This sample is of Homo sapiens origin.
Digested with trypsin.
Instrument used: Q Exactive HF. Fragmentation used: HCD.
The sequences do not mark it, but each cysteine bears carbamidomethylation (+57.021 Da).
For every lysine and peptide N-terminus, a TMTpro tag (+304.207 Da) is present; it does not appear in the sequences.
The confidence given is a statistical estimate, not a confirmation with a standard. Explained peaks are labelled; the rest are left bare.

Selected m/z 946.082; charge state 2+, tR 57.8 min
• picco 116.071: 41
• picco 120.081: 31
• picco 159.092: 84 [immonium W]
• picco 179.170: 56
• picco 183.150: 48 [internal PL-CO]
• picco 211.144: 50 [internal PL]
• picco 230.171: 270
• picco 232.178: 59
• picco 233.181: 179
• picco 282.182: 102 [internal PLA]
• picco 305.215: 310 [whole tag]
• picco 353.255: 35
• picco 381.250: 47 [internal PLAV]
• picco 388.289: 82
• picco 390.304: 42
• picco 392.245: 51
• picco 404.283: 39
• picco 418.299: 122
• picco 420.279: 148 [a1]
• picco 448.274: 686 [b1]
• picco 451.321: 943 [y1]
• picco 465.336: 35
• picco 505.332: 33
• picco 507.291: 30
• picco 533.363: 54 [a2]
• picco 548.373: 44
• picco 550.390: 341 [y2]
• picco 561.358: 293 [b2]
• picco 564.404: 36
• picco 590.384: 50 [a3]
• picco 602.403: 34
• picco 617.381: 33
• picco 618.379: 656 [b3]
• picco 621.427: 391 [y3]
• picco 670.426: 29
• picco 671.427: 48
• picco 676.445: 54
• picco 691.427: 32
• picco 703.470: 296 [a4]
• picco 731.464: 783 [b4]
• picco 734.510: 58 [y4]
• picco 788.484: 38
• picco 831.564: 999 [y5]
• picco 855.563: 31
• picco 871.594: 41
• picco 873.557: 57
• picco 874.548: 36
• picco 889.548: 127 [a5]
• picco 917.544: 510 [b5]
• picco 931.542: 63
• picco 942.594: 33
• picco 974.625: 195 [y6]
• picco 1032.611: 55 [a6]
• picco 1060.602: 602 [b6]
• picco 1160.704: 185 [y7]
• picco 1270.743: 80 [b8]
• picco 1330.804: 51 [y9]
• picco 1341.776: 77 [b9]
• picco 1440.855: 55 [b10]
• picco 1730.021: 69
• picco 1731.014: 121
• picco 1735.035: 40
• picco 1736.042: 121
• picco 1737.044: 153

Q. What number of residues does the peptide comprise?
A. Number of residues: 11.

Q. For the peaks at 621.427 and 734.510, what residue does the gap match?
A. Observed 113.083, residue mass 113.084, matched to leucine or isoleucine (L/I).

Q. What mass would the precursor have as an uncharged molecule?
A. 1890.149 Da, obtained as 2 × (m/z − 1.00728).

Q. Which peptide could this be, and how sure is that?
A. E[Methyl]LGIWE[Methyl]PLAVK
Reliability: 0.90

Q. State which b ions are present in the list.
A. b1, b2, b3, b4, b5, b6, b8, b9 and b10.

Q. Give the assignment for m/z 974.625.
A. You are looking at y6 at m/z 974.625, which corresponds to the last 6 residues (EPLAVK), charge 1+.